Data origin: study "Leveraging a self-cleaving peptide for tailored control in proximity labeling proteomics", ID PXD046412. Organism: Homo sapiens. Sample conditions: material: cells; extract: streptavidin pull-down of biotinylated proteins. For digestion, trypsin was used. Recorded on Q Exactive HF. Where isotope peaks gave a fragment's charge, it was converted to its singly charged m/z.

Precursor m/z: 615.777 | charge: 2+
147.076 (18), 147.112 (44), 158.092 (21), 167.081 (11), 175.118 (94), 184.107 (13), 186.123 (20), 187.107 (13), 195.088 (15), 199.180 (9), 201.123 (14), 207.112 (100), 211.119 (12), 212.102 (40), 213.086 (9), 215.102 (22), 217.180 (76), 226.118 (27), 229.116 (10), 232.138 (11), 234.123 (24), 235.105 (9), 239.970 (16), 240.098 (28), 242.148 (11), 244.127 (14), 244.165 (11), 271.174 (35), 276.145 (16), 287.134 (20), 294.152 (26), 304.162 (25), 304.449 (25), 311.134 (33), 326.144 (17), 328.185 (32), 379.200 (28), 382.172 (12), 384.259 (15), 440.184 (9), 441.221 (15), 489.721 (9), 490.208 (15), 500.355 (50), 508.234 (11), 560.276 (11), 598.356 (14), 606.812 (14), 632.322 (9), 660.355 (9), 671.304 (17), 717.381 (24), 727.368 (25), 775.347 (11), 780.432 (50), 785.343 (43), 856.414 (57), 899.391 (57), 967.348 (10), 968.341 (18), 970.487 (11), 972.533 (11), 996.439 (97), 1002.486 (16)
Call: AYPNNYETMK - confident, 99%
Molecular formula: C54H79N13O18S | Monoisotopic mass: 1229.5387 Da | Matched intensity: 30% | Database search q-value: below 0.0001 | Protein match: RNA polymerase-associated protein CTR9 homolog (CTR9, Q6PD62) | Species: Homo sapiens | Observed mass: 1229.539 Da
Labelled peaks:
147.076 18 ?
147.112 44 y_1
158.092 21 ?
167.081 11 ?
175.118 94 ?
184.107 13 ?
186.123 20 ?
187.107 13 ?
195.088 15 ?
199.180 9 ?
201.123 14 ?
207.112 100 a_2
211.119 12 ?
212.102 40 ?
213.086 9 ?
215.102 22 ?
217.180 76 ?
226.118 27 ?
229.116 10 ?
232.138 11 ?
234.123 24 ?
235.105 9 b_2
239.970 16 ?
240.098 28 ?
242.148 11 ?
244.127 14 ?
244.165 11 ?
271.174 35 ?
276.145 16 ?
287.134 20 ?
294.152 26 ?
304.162 25 a_3
304.449 25 ?
311.134 33 ?
326.144 17 PNN internal
328.185 32 ?
379.200 28 y_3
382.172 12 ?
384.259 15 ?
440.184 9 ?
441.221 15 ?
489.721 9 y_8-H2O(2+)
490.208 15 y_8-NH3(2+)
500.355 50 ?
508.234 11 y_4
560.276 11 ?
598.356 14 ?
606.812 14 ?
632.322 9 ?
660.355 9 ?
671.304 17 y_5
717.381 24 ?
727.368 25 ?
775.347 11 ?
780.432 50 ?
785.343 43 y_6
856.414 57 ?
899.391 57 y_7
967.348 10 ?
968.341 18 ?
970.487 11 ?
972.533 11 ?
996.439 97 y_8
1002.486 16 ?